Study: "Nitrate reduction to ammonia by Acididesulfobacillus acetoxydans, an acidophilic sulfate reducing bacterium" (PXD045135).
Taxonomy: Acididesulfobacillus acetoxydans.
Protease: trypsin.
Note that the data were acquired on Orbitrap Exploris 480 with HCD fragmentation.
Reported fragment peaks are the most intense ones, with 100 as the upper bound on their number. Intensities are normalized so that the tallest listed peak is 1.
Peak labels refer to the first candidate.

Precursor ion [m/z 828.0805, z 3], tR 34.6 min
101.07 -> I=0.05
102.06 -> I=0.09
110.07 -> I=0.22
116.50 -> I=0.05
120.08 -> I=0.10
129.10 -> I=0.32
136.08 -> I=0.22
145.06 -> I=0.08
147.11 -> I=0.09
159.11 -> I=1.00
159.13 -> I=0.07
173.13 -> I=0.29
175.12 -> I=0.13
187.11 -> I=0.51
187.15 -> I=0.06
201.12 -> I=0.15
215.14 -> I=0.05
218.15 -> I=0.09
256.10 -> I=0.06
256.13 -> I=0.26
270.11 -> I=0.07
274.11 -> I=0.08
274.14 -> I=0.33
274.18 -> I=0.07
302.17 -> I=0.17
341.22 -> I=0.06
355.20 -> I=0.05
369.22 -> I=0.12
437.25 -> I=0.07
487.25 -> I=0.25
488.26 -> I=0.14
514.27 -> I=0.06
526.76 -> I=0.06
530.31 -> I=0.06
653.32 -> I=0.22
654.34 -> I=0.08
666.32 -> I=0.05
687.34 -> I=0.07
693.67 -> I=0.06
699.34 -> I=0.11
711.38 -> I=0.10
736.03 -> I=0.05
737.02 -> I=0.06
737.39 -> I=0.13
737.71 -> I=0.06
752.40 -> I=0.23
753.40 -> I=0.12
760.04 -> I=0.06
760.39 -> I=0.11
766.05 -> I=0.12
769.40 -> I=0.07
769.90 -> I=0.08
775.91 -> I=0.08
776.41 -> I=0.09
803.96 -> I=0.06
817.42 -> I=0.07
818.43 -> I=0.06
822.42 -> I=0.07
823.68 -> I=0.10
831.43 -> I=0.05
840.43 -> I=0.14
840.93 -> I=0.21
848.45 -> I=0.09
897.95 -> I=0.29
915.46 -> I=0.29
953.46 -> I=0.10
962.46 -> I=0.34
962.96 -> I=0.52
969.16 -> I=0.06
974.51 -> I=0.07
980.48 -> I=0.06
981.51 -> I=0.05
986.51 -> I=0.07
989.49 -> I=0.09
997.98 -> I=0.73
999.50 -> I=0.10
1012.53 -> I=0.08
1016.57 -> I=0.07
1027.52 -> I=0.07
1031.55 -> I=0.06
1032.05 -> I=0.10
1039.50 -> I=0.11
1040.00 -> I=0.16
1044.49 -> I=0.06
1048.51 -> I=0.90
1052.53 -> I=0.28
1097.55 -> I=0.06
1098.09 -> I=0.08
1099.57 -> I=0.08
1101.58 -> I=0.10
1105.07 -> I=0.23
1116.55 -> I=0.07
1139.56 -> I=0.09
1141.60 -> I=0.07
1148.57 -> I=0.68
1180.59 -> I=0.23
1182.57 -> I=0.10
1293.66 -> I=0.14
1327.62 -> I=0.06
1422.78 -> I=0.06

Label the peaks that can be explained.
- 175.12: y1
- 437.25: y3
- 653.32: y5
- 752.40: y6
- 915.46: y7
- 1052.53: y8
- 526.76: y8++
- 1180.59: y9
- 1293.66: y10
- 711.38: y11++
- 775.91: y12++
- 840.43: y13++
- 897.95: y14++
- 962.46: y15++
- 997.98: y16++
- 1048.51: y17++
- 1105.07: y18++
- 1148.57: y19++
- 766.05: y19+++
- 187.11: b2
- 274.14: b3
- 831.43: y13-H2O++
- 953.46: y15-H2O++
- 989.49: y16-NH3++
- 1039.50: y17-H2O++
- 1040.00: y17-NH3++
- 1139.56: y19-H2O++
- 256.13: b3-H2O
- 369.22: b4-H2O
- 159.11: a2
- 822.42: precursor-NH3+++
- 173.13: SL-CO internal
- 187.15: LT-CO internal
- 201.12: SL internal
- 215.14: LT internal
- 302.17: SLT internal
- 101.07: Q immonium
- 102.06: E immonium
- 110.07: H immonium
- 136.08: Y immonium
- 776.41: y12++ isotope
- 840.93: y13++ isotope
- 962.96: y15++ isotope

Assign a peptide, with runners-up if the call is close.
SVSLTAEDEEKIQHYVSEYVR
How sure: high, 99%